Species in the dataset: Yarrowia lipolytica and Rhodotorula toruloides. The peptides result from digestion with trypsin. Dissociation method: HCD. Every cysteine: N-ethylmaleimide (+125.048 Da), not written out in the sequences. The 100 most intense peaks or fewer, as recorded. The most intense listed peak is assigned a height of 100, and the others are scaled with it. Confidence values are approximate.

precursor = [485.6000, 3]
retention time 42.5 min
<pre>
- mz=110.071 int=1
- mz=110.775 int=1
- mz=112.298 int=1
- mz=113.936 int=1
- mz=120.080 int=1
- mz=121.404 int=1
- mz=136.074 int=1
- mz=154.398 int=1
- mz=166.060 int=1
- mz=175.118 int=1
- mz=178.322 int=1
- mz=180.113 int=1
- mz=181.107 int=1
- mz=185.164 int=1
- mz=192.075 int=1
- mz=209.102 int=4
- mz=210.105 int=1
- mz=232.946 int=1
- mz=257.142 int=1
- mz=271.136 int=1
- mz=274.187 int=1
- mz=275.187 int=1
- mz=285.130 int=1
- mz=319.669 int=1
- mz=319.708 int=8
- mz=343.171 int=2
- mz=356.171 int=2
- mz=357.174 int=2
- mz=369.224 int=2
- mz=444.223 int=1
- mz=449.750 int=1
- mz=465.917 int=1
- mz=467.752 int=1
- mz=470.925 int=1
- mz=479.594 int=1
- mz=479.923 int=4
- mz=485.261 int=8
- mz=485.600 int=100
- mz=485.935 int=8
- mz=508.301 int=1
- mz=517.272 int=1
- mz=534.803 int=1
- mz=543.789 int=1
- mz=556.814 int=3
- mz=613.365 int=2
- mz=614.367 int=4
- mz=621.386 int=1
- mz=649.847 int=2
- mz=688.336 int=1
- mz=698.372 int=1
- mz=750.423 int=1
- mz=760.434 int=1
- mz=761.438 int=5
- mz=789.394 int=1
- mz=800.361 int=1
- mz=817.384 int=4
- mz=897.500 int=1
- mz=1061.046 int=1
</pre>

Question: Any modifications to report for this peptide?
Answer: Modifications to report: none.

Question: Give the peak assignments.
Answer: imm(F) 120.080 | y1 175.118 | b5++ 271.136 | y5++ 319.708 | b3 343.171 | y3 369.224 | b4 444.223 | p-H2O+++ 479.594 | p-NH3+++ 479.923 | p+++ 485.600 | p+++ 13C 485.935 | y4-NH3 508.301 | b9++ 543.789 | y9++ 556.814 | y5-NH3 621.386 | y11++ 649.847 | b6 688.336 | y6-NH3 750.423 | b7-NH3 800.361 | b7 817.384 | y7-NH3 897.500

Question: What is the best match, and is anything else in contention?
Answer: RADTPFEIRPPR - 0.99

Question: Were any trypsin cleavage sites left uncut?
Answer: 1 in total, after R1.